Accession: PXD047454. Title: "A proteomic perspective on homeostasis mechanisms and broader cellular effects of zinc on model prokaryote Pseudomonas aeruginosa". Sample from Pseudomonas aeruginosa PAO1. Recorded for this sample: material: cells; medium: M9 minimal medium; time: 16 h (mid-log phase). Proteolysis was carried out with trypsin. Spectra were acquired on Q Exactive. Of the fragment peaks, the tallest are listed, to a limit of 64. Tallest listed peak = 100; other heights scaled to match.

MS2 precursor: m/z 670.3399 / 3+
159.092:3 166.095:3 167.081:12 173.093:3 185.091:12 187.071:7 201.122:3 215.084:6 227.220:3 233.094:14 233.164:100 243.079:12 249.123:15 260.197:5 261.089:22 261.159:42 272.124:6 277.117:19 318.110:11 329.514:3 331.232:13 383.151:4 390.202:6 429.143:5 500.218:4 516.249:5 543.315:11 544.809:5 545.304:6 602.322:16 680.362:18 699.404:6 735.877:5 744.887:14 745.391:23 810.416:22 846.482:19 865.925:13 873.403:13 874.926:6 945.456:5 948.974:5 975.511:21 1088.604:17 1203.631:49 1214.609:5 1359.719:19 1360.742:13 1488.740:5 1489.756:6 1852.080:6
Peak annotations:
ion	m/z
y2 +LK	260.197
y3 +A	331.232
y5 +PD	543.315
y6 +R	699.404
y7 +F	846.482
y8 +E	975.511
y9 +L	1088.604
y9++	544.809
y10 +D	1203.631
y10++	602.322
y12 +GV	1359.719
y12++	680.362
y13 +E	1488.740
y13++	744.887
y14++ +M	810.416
y15++ +E	874.926
b2 +LF	261.159
b3 +E	390.202
y13-H2O++	735.877
y15-H2O++	865.925
a2	233.164
internal-EG	187.071
internal-EM-CO	233.094
internal-EM-H2O	243.079
internal-FE-CO	249.123
internal-EM	261.089
internal-GVD	272.124
internal-FE	277.117
internal-MEG	318.110
y13++ iso1	745.391
y13 iso1	1489.756
Putative peptide: LFEMEGVDLEFRPDALK, confident
Modifications: none; Formula: C91H141N21O28S; Calculated monoisotopic mass: 2007.9976 Da; Precursor mass error: +0.2 ppm; Matched intensity: 82%; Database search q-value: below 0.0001; Protein's organism: Pseudomonas aeruginosa; Residues whose order the peaks leave open: L1-F2, G6-V7, P13-D14, L16-K17